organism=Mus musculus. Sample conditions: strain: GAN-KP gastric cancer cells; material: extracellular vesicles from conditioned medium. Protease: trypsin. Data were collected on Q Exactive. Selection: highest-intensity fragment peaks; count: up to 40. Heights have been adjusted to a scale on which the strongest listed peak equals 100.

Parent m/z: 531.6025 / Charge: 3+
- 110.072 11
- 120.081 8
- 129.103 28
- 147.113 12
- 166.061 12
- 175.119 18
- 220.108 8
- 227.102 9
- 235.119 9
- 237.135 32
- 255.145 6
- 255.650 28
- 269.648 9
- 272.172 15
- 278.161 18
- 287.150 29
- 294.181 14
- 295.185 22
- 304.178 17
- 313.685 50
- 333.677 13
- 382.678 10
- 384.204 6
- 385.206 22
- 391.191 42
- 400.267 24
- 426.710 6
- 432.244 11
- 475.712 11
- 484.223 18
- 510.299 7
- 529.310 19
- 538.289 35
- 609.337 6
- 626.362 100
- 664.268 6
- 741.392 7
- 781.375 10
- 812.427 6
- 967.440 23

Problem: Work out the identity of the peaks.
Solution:
- 175.119: y1 +R
- 272.172: y2 +P
- 400.267: y3 +K
- 529.310: y4 +E
- 626.362: y5 +P
- 313.685: y5^2+
- 741.392: y6 +D
- 812.427: y7 +A
- 304.178: b2 +FR
- 538.289: b4 +PH
- 269.648: b4^2+
- 333.677: b5^2+ +Q
- 781.375: b6 +D
- 391.191: b6^2+
- 426.710: b7^2+ +A
- 967.440: b8 +D
- 484.223: b8^2+
- 255.145: y2-NH3
- 609.337: y5-NH3
- 287.150: b2-NH3
- 384.204: b3-NH3
- 382.678: b6-NH3^2+
- 475.712: b8-NH3^2+
- 227.102: int PE
- 235.119: int PH
- 664.268: int PHQDAD
- 110.072: imm. H
- 120.081: imm. F

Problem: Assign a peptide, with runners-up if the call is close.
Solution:
  FRPHQDADPEKPR, high

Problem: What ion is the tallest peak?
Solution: That's y5 at m/z 626.362, in other words the last 5 residues (PEKPR), charge 1+.

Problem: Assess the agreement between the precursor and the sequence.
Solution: Computed m/z 531.6025, giving +0.1 ppm error.

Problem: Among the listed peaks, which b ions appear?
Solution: b2, b4, b5, b6, b7 and b8.

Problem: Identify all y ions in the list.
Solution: y1, y2, y3, y4, y5, y6 and y7.